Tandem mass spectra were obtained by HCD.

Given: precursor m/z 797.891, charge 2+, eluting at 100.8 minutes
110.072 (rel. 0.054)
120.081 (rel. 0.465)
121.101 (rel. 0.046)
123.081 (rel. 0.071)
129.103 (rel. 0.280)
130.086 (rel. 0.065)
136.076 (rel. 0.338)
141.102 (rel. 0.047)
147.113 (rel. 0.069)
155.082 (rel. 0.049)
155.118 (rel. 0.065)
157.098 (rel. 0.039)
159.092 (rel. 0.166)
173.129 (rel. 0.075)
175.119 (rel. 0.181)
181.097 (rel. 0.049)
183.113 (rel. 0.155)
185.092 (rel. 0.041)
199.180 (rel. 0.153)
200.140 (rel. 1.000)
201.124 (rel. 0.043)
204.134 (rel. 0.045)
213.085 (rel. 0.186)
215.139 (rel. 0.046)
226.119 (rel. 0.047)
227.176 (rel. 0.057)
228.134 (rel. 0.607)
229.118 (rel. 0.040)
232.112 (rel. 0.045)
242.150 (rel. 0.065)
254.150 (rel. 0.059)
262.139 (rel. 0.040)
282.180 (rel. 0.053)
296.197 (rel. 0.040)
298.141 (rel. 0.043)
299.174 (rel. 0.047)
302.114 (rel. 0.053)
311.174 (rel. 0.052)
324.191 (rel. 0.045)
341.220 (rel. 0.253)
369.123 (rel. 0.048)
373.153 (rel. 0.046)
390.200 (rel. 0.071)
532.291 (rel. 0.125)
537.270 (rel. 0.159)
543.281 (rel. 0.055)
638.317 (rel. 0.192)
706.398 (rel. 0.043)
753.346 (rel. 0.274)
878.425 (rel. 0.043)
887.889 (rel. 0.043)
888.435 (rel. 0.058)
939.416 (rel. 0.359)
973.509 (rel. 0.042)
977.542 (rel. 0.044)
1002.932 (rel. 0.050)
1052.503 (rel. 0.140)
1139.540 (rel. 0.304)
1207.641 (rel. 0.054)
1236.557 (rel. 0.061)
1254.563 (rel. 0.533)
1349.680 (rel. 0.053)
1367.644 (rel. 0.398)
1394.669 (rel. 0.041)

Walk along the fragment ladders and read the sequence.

Precursor record: m/z 797.891 | charge 2+ | neutral mass 1593.767 Da.

In the y series, reading runs from the C-terminus and begins at water plus a proton (19.018):
y1 147.113: +128.095 = K
y2 262.139: +115.026 = a mass that would fit D
y3 390.200: +128.061 = Q
y4 537.270: +147.070 = F
y5 638.317: +101.047 = T
y6 753.346: +115.029 = D
y7 939.416: +186.070 = W
y8 1052.503: +113.087 = L/I
y9 1139.540: +87.037 = S
y10 1254.563: +115.023 = D
y11 1367.644: +113.081 = L/I
Interval from the last y ion to the full peptide (MH+): 227.13 = possibly A + R, or L/I + N, or Q + V (order not shown)

b ions in order from the N-terminus, measured from a proton (1.007):
b2 228.134: +227.127 = possibly A + R, or L/I + N, or Q + V (order not shown)
b3 341.220: +113.086 = L/I
b5 543.281: +202.061 = possibly A + M, or D + S (order not shown)

That gives [227.127]LDSLWDTFQ[115.026]K; these steps do not settle the rest. I and L are not distinguished.

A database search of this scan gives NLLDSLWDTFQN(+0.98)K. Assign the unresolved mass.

NL weighs 227.127, for the gap of 227.127.
N(+0.98) weighs 115.027, for the gap of 115.026.
Calculated mass 1593.767 Da; observed 1593.767 Da.

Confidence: 95%
Marked peaks: 120.081 imm. F | 129.103 y1-H2O | 130.086 y1-NH3 | 147.113 y1 | 159.092 imm. W | 173.129 int. SL-CO | 183.113 int. SL-H2O | 199.180 int. LL-CO | 200.140 a2 | 201.124 int. SL | 227.176 int. LL | 228.134 b2 | 229.118 int. LD | 262.139 y2 | 302.114 int. WD | 324.191 b3-NH3 | 341.220 b3 | 390.200 y3 | 537.270 y4 | 543.281 b5 | 638.317 y5 | 753.346 y6 | 939.416 y7 | 1052.503 y8 | 1139.540 y9 | 1236.557 y10-H2O | 1254.563 y10 | 1367.644 y11